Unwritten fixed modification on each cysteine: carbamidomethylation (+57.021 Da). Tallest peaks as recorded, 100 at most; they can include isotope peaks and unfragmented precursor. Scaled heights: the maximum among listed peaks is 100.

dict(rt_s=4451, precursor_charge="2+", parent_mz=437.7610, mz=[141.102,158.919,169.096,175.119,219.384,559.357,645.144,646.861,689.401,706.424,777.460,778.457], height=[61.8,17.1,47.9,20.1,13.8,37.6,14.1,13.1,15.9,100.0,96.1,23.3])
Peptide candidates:
  PAFASLLR, 99%
Molecular formula: C41H67N11O10; Monoisotopic mass: 873.5072 Da; Error: +0.2 ppm; Bond coverage: 4 of 7; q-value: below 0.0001; From protein: Type 2 lactosamine alpha-2,3-sialyltransferase (ST3GAL6, Q9Y274); Protein positions: 49-56; Precursor neutral mass: 873.507 Da; Order taken from the database: A4-L7
Interpreted peaks: a2 (141.102) | b2 (169.096) | y1 (175.119) | y5 (559.357) | y6-NH3 (689.401) | y6 (706.424) | y7 (777.460) | y7 iso1 (778.457)

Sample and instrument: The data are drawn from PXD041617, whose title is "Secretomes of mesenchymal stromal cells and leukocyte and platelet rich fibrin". Sample organism: Homo sapiens. Sample details: material: L-PRF conditioned medium; extract: conditioned medium, 3 kDa ultrafiltration. The protease used was trypsin. The peptide ions were fragmented by HCD; the mass spectrometer was LTQ Orbitrap Elite.